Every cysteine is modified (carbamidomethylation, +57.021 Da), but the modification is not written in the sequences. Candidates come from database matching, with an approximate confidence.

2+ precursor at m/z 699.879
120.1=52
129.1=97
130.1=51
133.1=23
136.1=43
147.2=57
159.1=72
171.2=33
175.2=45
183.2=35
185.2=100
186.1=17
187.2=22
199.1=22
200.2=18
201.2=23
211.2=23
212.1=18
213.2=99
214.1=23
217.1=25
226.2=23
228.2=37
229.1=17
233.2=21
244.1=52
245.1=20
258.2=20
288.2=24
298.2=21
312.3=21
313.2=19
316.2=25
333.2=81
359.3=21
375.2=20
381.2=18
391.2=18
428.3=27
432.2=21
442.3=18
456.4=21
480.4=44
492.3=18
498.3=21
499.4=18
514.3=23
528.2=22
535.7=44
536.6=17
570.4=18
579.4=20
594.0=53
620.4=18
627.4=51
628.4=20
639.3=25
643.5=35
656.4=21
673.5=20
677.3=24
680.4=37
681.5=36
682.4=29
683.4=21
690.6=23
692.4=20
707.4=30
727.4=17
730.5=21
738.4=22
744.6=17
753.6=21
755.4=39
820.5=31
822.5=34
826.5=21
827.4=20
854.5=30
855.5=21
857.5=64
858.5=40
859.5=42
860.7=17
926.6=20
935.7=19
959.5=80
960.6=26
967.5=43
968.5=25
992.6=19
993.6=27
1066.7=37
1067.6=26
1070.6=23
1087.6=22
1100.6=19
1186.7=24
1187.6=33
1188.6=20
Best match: LVVQHDQFVWK, probability 0.99
Modifications: none
Elemental formula: C67H99N17O16
Calculated monoisotopic mass: 1397.7456 Da
Bond coverage: 10 of 10
Source protein: CSC1-like protein ERD4 (A0A913XBP6)
Order not shown by the fragments: none
Identified fragments:
m/z 120.1: Imm-F
m/z 129.1: y1-H2O
m/z 147.2: y1
m/z 159.1: Imm-W
m/z 185.2: a2
m/z 213.2: b2
m/z 312.3: b3
m/z 316.2: y2-NH3
m/z 333.2: y2
m/z 432.2: y3
m/z 480.4: y7 2+
m/z 579.4: y4
m/z 594.0: y9 2+
m/z 643.5: y10 2+
m/z 692.4: b6
m/z 707.4: y5
m/z 820.5: b7
m/z 822.5: y6
m/z 959.5: y7
m/z 960.6: y7 M+1
m/z 967.5: b8
m/z 968.5: b8 M+1
m/z 1066.7: b9
m/z 1067.6: b9 M+1
m/z 1070.6: y8-NH3
m/z 1087.6: y8
m/z 1186.7: y9

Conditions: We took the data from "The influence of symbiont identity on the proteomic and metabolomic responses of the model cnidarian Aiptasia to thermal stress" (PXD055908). This one is from Exaiptasia diaphana. Experimental condition: material: host tissue fraction (symbionts removed). Cleavage enzyme: trypsin. These are HCD spectra acquired on Orbitrap Fusion Lumos. MS2 resolution: low (0.5 m/z tolerance).